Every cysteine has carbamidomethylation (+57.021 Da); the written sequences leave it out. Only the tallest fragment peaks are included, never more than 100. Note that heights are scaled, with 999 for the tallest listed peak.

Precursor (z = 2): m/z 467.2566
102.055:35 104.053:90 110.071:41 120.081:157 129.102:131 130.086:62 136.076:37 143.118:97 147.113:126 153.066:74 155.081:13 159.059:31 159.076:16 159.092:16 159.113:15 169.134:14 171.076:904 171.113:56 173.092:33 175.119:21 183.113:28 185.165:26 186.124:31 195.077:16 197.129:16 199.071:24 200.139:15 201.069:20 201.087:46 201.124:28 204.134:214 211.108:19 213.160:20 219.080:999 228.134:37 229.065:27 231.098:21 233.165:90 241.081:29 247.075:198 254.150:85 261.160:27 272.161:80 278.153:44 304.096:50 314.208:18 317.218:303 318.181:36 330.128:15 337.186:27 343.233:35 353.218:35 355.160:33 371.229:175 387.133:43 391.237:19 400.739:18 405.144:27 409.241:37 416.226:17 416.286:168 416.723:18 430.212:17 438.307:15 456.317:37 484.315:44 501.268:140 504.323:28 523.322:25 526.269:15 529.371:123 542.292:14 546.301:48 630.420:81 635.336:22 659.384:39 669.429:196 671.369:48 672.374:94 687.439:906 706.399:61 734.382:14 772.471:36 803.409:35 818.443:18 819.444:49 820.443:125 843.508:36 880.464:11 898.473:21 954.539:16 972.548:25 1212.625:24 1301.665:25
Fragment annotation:
- immonium M, 104.053
- y1-H2O, 129.102
- y1-NH3, 130.086
- internal LG-CO, 143.118
- y1, 147.113
- internal GT, 159.076
- internal LG, 171.113
- internal IV-CO, 185.165
- y2-H2O, 186.124
- y2, 204.134
- internal IV, 213.160
- a2, 219.080
- b2-H2O, 229.065
- b2, 247.075
- internal GTI-H2O, 254.150
- internal GTI, 272.161
- b3, 304.096
- internal TIV, 314.208
- y3, 317.218
- internal GTIV, 371.229
- b4-H2O, 387.133
- y8-H2O++, 400.739
- b4, 405.144
- y4, 416.286
- y5, 529.371
- y6, 630.420
- y7-H2O, 669.429
- y7, 687.439
Assignment: DMGTIVLGK (confident, 99%)
Mods: none; Formula: C40H72N10O13S; Precursor mass error: -1.6 ppm; Share of listed intensity explained: 58%; Cleavages seen: 7 of 8; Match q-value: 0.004; From protein: Tr-type G domain-containing protein (NEMVEDRAFT_v1g85083, A7RKR5); Observed mass: 932.499 Da; Residues the ladder does not order: D1-M2

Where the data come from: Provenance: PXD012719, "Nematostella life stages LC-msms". Derived from Nematostella vectensis. Cleavage enzyme: trypsin. MS instrument: Q Exactive. Where isotope peaks gave a fragment's charge, it was converted to its singly charged m/z.